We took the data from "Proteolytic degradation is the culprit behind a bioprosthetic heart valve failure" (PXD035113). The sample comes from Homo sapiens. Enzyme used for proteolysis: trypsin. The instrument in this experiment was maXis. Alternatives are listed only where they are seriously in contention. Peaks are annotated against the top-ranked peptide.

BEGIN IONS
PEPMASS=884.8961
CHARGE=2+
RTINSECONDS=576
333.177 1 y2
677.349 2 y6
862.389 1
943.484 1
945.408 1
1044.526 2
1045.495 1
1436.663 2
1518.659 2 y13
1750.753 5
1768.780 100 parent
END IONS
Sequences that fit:
* SYSC[Carbamidomethyl]QVTHEGSTVE[Carbamidomethyl]K (0.35)
* something else (0.65)
Observed mass: 1767.778 Da